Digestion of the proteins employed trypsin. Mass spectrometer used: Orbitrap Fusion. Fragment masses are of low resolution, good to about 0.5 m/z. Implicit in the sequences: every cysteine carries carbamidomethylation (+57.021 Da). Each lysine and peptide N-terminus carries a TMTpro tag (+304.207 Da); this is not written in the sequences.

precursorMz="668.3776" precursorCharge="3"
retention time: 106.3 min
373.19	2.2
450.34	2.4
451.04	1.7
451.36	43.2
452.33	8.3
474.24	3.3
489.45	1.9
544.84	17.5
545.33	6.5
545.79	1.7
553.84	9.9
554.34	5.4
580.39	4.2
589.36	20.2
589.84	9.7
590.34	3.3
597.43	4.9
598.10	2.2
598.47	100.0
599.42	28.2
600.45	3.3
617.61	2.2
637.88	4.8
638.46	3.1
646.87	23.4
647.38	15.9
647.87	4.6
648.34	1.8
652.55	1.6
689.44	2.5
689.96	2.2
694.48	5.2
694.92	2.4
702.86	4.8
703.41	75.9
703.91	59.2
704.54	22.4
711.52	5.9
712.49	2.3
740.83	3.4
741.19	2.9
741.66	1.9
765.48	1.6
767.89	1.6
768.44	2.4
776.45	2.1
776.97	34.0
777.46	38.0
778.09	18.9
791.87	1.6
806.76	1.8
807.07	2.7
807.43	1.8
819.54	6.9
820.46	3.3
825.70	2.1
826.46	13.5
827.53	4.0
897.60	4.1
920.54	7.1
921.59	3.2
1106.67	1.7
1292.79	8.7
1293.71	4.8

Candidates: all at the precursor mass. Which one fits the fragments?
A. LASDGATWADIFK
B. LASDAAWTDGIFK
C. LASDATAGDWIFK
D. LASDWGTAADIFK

Chosen: A (LASDGATWADIFK).

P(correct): 0.99
Marked peaks:
- 451.36: y1
- 452.33: y1 iso1
- 544.84: b8-H2O^2
- 553.84: b8^2
- 589.36: b9^2
- 598.47: y2
- 599.42: y2 iso1
- 637.88: b10-H2O^2
- 646.87: b10^2
- 703.41: b11^2
- 711.52: y3
- 712.49: y3 iso1
- 776.97: b12^2
- 819.54: b6
- 820.46: b6 iso1
- 826.46: y4
- 827.53: y4 iso1
- 897.60: y5
- 920.54: b7
- 921.59: b7 iso1
- 1106.67: b8
- 1292.79: b10
- 1293.71: b10 iso1